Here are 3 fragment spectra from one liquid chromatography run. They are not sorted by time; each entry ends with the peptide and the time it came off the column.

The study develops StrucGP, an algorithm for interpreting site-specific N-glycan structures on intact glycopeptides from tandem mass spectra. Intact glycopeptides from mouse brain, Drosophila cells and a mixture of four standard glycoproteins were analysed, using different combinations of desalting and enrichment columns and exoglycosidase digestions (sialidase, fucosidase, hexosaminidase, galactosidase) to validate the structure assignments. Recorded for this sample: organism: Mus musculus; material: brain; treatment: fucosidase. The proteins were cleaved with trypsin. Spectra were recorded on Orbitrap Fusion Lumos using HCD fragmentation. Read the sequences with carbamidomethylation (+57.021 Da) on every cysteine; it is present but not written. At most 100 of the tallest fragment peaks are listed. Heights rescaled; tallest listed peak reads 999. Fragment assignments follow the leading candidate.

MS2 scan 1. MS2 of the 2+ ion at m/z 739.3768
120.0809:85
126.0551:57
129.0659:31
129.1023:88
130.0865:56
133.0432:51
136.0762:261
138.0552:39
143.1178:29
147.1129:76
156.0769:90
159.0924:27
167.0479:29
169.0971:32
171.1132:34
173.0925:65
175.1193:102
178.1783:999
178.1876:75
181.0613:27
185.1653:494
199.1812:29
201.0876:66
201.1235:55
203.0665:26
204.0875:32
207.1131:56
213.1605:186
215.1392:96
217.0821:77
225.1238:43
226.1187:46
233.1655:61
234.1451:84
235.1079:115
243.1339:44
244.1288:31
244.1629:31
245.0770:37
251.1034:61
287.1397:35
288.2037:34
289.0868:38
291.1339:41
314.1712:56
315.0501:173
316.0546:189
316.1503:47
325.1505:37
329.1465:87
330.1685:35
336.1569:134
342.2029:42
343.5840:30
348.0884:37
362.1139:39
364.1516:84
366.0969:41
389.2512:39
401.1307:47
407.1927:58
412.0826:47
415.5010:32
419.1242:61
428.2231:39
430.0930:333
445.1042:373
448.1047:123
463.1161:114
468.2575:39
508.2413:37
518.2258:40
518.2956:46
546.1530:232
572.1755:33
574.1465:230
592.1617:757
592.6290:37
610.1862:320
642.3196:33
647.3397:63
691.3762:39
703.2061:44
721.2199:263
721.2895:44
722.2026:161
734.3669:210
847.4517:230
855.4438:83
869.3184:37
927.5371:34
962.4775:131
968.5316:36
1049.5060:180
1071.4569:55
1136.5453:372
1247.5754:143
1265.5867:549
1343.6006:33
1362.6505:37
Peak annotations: 175.1193 (y1), 185.1653 (a2), 213.1605 (b2), 288.2037 (y2), 316.1503 (SDL internal), 330.1685 (IES internal), 342.2029 (b3), 389.2512 (y3), 518.2956 (y4), 647.3397 (y5), 734.3669 (y6), 847.4517 (y7), 962.4775 (y8), 1049.5060 (y9), 1136.5453 (y10), 1247.5754 (y11-H2O), 1265.5867 (y11)
Assignment: VIESSDLSEETIR
Probability correct: 99%
Lower-ranked matches: none in contention
Retention time: 52.1 min

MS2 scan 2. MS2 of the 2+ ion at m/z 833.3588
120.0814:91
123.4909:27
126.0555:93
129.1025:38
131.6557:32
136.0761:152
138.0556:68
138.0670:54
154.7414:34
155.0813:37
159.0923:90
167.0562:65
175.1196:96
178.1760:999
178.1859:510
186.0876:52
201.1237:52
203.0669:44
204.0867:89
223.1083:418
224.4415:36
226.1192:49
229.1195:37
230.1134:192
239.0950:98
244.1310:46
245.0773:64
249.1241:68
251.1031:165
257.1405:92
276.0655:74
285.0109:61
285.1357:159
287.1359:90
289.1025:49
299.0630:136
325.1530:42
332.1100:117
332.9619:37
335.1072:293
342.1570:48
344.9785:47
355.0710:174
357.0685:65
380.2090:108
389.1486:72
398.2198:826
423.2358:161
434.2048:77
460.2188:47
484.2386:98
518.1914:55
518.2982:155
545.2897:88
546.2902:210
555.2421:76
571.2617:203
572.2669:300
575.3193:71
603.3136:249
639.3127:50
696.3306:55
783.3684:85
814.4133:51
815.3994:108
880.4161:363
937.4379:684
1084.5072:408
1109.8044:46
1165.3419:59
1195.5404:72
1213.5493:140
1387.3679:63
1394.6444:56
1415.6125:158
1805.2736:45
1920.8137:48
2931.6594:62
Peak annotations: 120.0814 (imm. F), 136.0761 (imm. Y), 175.1196 (y1), 223.1083 (a2), 251.1031 (b2), 332.1100 (SDE internal), 423.2358 (y3), 460.2188 (y9-H2O(2+)), 639.3127 (y5), 696.3306 (y6), 783.3684 (y7), 880.4161 (y8), 937.4379 (y9), 1084.5072 (y10), 1195.5404 (y11-H2O), 1213.5493 (y11), 1415.6125 (y13)
Assignment: SYSDEFGPSGTDFTR
Probability correct: 99%
Lower-ranked matches: none in contention
Retention time: 61.4 min

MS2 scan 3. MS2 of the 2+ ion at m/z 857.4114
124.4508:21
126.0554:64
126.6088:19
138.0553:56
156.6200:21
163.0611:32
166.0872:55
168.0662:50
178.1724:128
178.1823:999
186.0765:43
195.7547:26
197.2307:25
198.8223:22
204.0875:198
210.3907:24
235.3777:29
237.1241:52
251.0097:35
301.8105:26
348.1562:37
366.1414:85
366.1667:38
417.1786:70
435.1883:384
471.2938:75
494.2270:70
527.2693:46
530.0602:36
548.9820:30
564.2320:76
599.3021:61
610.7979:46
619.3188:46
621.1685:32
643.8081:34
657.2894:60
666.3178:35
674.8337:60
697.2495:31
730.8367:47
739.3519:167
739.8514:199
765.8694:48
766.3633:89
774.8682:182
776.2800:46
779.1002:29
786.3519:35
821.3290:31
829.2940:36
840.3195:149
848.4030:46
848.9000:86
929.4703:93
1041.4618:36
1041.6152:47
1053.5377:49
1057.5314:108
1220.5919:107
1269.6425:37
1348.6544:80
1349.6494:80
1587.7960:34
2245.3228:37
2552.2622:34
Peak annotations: 166.0872 (y1), 237.1241 (y2), 348.1562 (y3-H2O), 366.1667 (y3), 471.2938 (b4), 494.2270 (y4), 610.7979 (b11(2+)), 657.2894 (y5), 666.3178 (b12-NH3(2+)), 674.8337 (b12(2+)), 730.8367 (b13-NH3(2+)), 739.3519 (b13(2+)), 739.8514 (b13(2+)+i), 765.8694 (b14-H2O(2+)), 766.3633 (b14-NH3(2+)), 774.8682 (b14(2+)), 848.4030 (precursor-H2O(2+)), 848.9000 (precursor-NH3(2+)), 929.4703 (b8), 1057.5314 (b10), 1220.5919 (b11), 1348.6544 (b12), 1349.6494 (b12+i)
Assignment: KQTIENSQGAYQEAF
Probability correct: 99%
Lower-ranked matches: none in contention
Retention time: 52.4 min